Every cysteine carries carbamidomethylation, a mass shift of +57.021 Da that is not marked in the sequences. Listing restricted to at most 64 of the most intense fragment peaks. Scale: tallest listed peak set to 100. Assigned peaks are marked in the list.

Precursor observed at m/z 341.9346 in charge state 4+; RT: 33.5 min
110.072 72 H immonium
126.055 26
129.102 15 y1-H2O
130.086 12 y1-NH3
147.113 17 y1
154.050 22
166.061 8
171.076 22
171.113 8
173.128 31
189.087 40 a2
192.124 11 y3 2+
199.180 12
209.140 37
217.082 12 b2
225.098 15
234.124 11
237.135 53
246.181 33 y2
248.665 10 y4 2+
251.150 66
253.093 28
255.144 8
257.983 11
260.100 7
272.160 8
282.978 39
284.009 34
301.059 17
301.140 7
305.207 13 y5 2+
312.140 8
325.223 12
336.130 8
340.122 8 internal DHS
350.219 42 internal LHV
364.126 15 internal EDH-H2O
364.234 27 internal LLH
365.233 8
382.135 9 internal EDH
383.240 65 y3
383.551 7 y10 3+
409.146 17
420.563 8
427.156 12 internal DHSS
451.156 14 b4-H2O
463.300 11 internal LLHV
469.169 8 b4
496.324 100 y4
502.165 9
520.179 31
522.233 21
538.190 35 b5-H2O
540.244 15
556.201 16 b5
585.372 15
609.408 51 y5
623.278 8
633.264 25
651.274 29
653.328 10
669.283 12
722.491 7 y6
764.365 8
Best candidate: SEDHSSLLLHVK (99%)
Mods: none
Formula: C59H97N17O20
Calculated monoisotopic mass: 1363.7096 Da
Precursor mass error: -0.2 ppm
Intensity explained: 48%
Bond coverage: 9 of 11
From protein: Asialoglycoprotein receptor 1 (ASGR1, P07306)
Residues: 117-128
Organism: Homo sapiens
Neutral mass: 1363.709 Da
Stretches of unproven order: S1-E2, D3-H4

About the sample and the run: Sampled organism(s): Homo sapiens. Fragmentation technique: HCD.